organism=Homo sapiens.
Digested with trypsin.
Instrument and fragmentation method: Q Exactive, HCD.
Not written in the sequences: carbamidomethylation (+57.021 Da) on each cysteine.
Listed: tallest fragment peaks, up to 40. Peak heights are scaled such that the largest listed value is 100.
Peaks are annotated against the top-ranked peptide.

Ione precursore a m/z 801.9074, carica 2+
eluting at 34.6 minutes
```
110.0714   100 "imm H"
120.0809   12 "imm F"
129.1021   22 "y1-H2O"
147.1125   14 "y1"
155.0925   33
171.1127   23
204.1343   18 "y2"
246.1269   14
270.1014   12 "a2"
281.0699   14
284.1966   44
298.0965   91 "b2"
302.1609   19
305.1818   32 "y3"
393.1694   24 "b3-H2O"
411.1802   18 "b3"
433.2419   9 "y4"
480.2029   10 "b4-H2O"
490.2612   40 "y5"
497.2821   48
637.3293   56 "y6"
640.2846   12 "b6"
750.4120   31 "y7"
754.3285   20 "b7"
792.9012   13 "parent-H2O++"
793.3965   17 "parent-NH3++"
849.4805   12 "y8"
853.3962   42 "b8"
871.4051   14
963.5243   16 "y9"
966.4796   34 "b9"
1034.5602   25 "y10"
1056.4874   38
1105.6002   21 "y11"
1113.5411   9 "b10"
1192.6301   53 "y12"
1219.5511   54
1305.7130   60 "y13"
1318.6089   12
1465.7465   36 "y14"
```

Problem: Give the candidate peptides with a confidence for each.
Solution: HCLSAANVIFGQTGK (99%)